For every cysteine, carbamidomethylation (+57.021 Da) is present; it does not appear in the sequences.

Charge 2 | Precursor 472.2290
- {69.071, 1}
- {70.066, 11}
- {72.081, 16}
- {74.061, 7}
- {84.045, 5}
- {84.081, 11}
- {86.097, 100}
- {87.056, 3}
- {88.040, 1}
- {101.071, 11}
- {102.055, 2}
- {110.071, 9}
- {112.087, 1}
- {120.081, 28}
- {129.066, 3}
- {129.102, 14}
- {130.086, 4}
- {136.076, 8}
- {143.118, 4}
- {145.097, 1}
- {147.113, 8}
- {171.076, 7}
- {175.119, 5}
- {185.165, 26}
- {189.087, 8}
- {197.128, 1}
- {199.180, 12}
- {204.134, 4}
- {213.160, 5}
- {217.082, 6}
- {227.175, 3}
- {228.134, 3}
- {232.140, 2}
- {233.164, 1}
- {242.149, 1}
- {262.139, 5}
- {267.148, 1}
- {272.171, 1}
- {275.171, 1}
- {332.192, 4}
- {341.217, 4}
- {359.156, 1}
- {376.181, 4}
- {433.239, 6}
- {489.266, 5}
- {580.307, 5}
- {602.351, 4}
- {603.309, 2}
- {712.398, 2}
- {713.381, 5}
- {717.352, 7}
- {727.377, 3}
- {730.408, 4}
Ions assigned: 74.061 [a1] | 84.081 [K-NH3 immonium] | 88.040 [D immonium] | 120.081 [F immonium] | 129.102 [y1-H2O] | 130.086 [y1-NH3] | 147.113 [y1] | 189.087 [a2] | 204.134 [y2] | 217.082 [b2] | 275.171 [y3] | 332.192 [y4] | 433.239 [y5] | 580.307 [y6] | 727.377 [y7]
ID: TDFFTGAGK, probability 0.99
Chemical formula: C43H62N10O14
Calculated mass: 942.4447 Da
Backbone bonds with an ion: 7 of 8
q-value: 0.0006

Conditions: The enzyme used for digestion was trypsin. The instrument in this experiment was Q Exactive.